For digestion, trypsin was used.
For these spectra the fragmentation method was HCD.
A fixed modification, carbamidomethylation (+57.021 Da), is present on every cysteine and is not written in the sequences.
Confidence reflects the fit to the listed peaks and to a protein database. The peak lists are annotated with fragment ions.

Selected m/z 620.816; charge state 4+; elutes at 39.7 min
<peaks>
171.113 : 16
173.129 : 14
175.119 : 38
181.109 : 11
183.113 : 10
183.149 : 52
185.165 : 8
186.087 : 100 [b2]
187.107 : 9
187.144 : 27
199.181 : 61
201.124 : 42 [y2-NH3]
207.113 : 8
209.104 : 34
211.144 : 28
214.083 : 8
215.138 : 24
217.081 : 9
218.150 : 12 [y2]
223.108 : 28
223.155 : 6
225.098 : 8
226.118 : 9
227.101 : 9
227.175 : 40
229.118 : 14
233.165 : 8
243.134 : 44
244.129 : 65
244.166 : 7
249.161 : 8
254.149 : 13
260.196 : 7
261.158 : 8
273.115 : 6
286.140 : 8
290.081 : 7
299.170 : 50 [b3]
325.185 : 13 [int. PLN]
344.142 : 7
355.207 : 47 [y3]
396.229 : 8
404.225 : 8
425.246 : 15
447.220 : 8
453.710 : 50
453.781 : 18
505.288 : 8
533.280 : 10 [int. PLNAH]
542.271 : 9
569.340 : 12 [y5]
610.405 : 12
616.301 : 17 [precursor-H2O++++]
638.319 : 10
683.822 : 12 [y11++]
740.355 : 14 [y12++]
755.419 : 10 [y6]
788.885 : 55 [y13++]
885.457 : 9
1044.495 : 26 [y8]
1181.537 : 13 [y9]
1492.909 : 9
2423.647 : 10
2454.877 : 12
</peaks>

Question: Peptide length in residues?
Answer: A total of 21 residues.

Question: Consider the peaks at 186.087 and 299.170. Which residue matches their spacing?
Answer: The gap is 113.083, which matches leucine or isoleucine (L/I), residue mass 113.084.

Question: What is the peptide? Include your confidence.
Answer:
  GQILLESYPLNAHCEWTIHAK, probability 0.99

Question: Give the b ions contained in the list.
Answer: b2 and b3.

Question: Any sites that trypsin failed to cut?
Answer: No site was missed.

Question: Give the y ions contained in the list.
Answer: y2, y3, y5, y6, y8, y9, y11, y12 and y13.